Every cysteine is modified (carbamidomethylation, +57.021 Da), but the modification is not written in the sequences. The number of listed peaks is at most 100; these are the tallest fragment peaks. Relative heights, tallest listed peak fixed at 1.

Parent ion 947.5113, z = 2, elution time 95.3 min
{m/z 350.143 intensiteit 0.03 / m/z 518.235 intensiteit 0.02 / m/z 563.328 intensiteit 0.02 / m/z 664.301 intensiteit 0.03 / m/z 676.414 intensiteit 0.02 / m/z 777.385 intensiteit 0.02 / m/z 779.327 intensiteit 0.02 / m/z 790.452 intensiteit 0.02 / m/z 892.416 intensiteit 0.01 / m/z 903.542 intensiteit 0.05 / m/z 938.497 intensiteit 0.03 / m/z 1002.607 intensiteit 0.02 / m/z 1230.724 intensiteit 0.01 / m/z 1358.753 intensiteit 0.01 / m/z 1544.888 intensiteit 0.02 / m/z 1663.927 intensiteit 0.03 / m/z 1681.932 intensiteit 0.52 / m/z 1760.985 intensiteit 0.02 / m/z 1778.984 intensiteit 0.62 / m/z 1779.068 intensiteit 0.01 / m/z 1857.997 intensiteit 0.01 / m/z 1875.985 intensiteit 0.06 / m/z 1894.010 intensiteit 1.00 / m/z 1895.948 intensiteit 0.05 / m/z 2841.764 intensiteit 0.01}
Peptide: DPHSVQDIVLNLFLQR
Estimated confidence: 0.99
Modified residues: none; Molecular formula: C85H136N24O25; Backbone bonds with an ion: 11 of 15; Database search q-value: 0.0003; Protein: Vitellogenin 3, phosvitinless (vtg3, A0A6P6KWK8); Order taken from the database: S4-V5, F13-R16
Peaks accounted for: 563.328 = y4; 676.414 = y5; 790.452 = y6; 903.542 = y7; 1002.607 = y8; 1230.724 = y10; 1358.753 = y11; 1544.888 = y13; 1681.932 = y14; 1778.984 = y15; 350.143 = b3; 664.301 = b6; 779.327 = b7; 892.416 = b8; 1663.927 = y14-18; 1760.985 = y15-18; 518.235 = b5-18; 938.497 = parent-18^2; 1894.010 = parent

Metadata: Protein digestion was performed with trypsin. Spectrometer: timsTOF Pro.